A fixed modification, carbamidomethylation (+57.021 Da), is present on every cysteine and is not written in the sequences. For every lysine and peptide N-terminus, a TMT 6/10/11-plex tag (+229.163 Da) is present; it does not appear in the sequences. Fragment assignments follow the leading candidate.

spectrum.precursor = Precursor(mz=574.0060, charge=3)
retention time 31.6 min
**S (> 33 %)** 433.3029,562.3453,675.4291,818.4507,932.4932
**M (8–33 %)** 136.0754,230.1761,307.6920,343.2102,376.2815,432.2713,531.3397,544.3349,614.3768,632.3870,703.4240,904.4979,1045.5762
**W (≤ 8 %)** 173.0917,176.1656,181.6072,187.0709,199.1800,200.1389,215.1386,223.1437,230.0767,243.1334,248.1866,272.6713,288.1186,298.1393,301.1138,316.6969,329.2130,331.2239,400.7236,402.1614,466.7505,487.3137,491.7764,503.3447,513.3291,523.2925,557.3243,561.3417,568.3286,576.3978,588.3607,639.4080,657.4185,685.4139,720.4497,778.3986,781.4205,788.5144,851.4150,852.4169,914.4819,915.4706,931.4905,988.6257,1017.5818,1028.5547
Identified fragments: 376.2815 y1+ +K; 562.3453 y3+ +AD; 675.4291 y4+ +L; 788.5144 y5+ +L; 331.2239 b1+ +T; 818.4507 b6+; 932.4932 b7+ +N; 1045.5762 b8+ +L; 544.3349 y3-H2O+; 272.6713 y3-H2O++; 657.4185 y4-H2O+; 329.2130 y4-H2O++; 914.4819 b7-H2O+; 915.4706 b7-NH3+; 1028.5547 b8-NH3+; 904.4979 a7+; 1017.5818 a8+; 568.3286 p-NH3+++; 187.0709 internal AD; 215.1386 internal TI
Proposed peptide: TSDTIANLLADK
Probability: 0.99
Could also be: none in contention
Mods: only the fixed ones
Molecular formula: C69[13C]8H132N16[15N]2O25
Calculated mass: 1718.9820 Da
Precursor mass error: +8.2 ppm
Share of listed intensity explained: 54%
Bond coverage: 6 of 11
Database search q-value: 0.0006
Measured neutral mass: 1718.996 Da
Residues the ladder does not order: S2-A6, A10-D11

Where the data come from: The sample originates from Escherichia coli. The proteins underwent trypsin digestion. Measured on Orbitrap Fusion (HCD).